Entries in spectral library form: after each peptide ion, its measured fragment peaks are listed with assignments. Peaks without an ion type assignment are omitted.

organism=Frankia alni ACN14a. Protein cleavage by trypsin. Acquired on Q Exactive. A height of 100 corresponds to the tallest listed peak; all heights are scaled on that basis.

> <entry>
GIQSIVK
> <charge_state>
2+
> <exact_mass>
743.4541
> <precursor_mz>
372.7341
#mz	INTENSITY	label
72.082	13	Imm-V
84.045	4	Imm-Q-NH3
84.082	5	Imm-K-NH3
86.097	45	Imm-L/I
101.071	13	Imm-Q
129.102	9	y1-H2O
130.086	6	y1-NH3
143.118	100	a2
147.113	14	y1
171.113	13	b2
173.129	2	internal SI-CO
198.087	2	internal QS-H2O
201.123	4	internal SI
216.098	4	internal QS
228.171	2	y2-H2O
242.150	3	internal IQ
246.182	11	y2
278.676	6	y5-H2O^2+
311.171	7	internal IQS-H2O
329.182	8	internal IQS
359.267	2	y3
428.254	3	internal QSIV
446.297	9	y4
556.344	6	y5-H2O
557.331	12	y5-NH3
574.356	14	y5
$$$$
Confidence: 98%

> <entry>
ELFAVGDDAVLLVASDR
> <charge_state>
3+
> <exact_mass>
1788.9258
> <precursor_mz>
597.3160
#mz	INTENSITY	label
143.118	7	internal AV-CO
158.093	6	y1-NH3
159.077	3	internal AS
171.113	8	internal AV
175.119	42	y1
185.165	11	internal VL-CO
199.180	12	internal LL-CO
213.160	8	internal VL
215.139	24	a2
219.112	7	internal FA
225.123	5	b2-H2O
227.176	10	internal LL
243.134	14	b2
273.119	4	y2-NH3
286.140	5	internal DAV
288.083	6	internal GDD
290.146	5	y2
359.119	7	internal GDDA
360.153	6	y3-NH3
372.192	22	b3-H2O
377.178	21	y3
387.151	4	internal VGDD
390.201	7	b3
430.202	6	y4-H2O
431.191	6	y4-NH3
443.228	19	b4-H2O
448.215	77	y4
461.239	9	b4
530.257	3	y5-NH3
542.298	10	b5-H2O
547.283	100	y5
560.309	8	b5
660.368	71	y6
773.452	53	y7
829.370	6	b8-H2O
847.377	7	b8
872.522	9	y8
900.415	6	b9-H2O
918.421	17	b9
943.557	3	y9
999.477	3	b10-H2O
1017.481	7	b10
1230.622	6	y12
$$$$
Confidence: 99%